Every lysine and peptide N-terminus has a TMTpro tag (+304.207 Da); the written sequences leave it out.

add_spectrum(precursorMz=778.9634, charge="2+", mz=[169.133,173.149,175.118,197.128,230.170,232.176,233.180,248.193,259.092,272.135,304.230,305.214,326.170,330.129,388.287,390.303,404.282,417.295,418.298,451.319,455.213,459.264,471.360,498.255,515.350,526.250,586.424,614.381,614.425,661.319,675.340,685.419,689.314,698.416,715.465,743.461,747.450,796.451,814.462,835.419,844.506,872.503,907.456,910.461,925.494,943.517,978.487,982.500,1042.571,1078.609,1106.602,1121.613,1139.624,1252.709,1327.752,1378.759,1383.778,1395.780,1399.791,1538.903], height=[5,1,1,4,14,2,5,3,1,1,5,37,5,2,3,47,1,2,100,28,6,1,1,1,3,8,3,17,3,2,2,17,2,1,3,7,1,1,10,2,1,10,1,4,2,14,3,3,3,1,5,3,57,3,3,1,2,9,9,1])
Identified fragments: y1 +K = 451.319 | y2 +Y = 614.381 | y3 +A = 685.419 | y4 +E = 814.462 | y6 +VE = 1042.571 | y7 +P = 1139.624 | b1 +L = 418.298 | b2 +P = 515.350 | b4 +VE = 743.461 | b5 +E = 872.503 | b7 +AY = 1106.602 | y4-H2O = 796.451 | y5-H2O = 925.494 | y7-H2O = 1121.613 | a1 = 390.303 | a3 = 586.424 | a4 = 715.465 | a5 = 844.506 | a7 = 1078.609 | internal PV-CO = 169.133 | internal PV = 197.128 | internal EE = 259.092 | internal PVE = 326.170 | internal EEA = 330.129 | internal PVEE = 455.213 | internal PVEEA = 526.250 | internal PVEEAY = 689.314 | cleaved tag = 305.214
Proposed sequence: LPVEEAYK
Est. probability: 0.99
Modified residues: only the fixed ones
Formula: C60[13C]14H119N11[15N]4O20
Calculated mass: 1555.9107 Da
Mass error: +1.0 ppm
Cleavages seen: 6 of 7
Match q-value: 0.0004
Source protein: Desmoplakin (Dsp, E9Q557)
Organism: Mus musculus
Order not shown by the fragments: V3-E4

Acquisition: The sample analysed here came from Mus musculus. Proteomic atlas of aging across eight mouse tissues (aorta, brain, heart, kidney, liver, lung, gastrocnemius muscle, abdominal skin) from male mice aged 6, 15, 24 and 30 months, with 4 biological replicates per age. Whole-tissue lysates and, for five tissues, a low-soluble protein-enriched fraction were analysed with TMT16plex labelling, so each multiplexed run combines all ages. Recorded for this sample: strain: C57BL/6J; genotype: wild type; mixed in run: ages 6, 15, 24 and 30 months. Digest: trypsin. Note that the instrument was Orbitrap Fusion Lumos.